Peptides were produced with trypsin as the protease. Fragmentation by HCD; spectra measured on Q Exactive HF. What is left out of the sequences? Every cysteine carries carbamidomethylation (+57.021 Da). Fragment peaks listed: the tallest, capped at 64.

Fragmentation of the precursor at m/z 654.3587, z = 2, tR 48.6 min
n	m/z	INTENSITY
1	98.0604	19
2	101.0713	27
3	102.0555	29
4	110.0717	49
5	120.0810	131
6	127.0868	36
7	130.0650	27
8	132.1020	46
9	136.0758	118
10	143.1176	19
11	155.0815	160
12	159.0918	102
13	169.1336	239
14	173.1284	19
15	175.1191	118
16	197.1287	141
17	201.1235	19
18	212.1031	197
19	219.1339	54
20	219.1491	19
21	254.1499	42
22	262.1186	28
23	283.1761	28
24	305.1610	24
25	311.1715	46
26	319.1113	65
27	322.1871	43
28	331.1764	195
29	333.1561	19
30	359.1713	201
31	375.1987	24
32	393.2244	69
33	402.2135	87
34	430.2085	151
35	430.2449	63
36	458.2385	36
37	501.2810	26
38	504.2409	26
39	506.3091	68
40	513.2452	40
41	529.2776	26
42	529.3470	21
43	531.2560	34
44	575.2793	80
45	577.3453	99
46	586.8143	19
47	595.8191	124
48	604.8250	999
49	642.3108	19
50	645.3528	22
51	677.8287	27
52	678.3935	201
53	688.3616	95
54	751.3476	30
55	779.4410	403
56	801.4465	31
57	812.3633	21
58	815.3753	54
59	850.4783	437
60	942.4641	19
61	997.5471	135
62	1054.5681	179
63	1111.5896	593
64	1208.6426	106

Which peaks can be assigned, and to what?
ion	m/z
y1	175.1191
y2	322.1871
y3	393.2244
y4	506.3091
y5	577.3453
y6	678.3935
y7	779.4410
y8	850.4783
y9	997.5471
y10	1054.5681
y11	1111.5896
y12	1208.6426
y12++	604.8250
b2	197.1287
b3	254.1499
b4	311.1715
b5	458.2385
b6	529.2776
y2-NH3	305.1610
y12-H2O++	595.8191
a2	169.1336
a4	283.1761
a5	430.2449
a6	501.2810
prec-H2O++	645.3528
PG-CO internal	127.0868
PG internal	155.0815
PGG internal	212.1031
GGF internal	262.1186
GGFA internal	333.1561
PGGF internal	359.1713
PGGFA internal	430.2085
PGGFAT internal	531.2560
immonium F	120.0810

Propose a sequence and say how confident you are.
VPGGFATTALAFR
Confidence: 99%

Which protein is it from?
Phosphoenolpyruvate synthase (ppsA, Q0KA33), residues 46 to 58.